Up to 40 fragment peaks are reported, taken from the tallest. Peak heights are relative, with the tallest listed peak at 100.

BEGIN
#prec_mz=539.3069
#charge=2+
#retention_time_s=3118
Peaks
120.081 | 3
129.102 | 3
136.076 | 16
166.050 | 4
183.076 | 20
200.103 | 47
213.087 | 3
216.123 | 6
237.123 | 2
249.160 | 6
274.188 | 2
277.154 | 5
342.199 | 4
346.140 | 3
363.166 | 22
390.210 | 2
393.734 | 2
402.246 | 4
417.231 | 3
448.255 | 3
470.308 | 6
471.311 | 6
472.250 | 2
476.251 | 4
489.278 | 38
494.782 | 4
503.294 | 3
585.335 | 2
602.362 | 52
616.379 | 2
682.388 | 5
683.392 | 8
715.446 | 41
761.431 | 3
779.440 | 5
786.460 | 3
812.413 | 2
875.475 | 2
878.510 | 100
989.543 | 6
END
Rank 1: AQYLISQRV
Estimated probability: 99%
Not ruled out: -
Mods: none | Elemental formula: C48H80N14O14 | Monoisotopic mass: 1076.5978 Da | Precursor error: +1.3 ppm | Matched intensity: 83% | Bond coverage: 6 of 8 | Protein: RNA-binding protein Nova-2 (NOVA2, Q9UNW9) | Residues: 469-477 | Measured neutral mass: 1076.599 Da | Stretches of unproven order: A1-Q2, R8-V9
Peaks accounted for: 878.510 (y7), 602.362 (y5), 200.103 (b2), 715.446 (y6), 489.278 (y4), 363.166 (b3), 183.076 (b2-17), 136.076 (imm Y), 249.160 (internal-YL-28), 989.543 (y8-17), 277.154 (internal-YL), 476.251 (b4), 494.782 (y8-18(2+)), 402.246 (y3), 448.255 (a4), 346.140 (b3-17), 585.335 (y5-17), 274.188 (y2), 472.250 (y4-17)

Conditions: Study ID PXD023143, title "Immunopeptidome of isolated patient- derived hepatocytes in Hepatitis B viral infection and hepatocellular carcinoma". organism=Homo sapiens. Experimental condition: extract: HLA-I bound peptides (immunoprecipitation). No protease step here; the peptides were measured undigested. Instrument used: Orbitrap Fusion Lumos. Fragmentation used: HCD.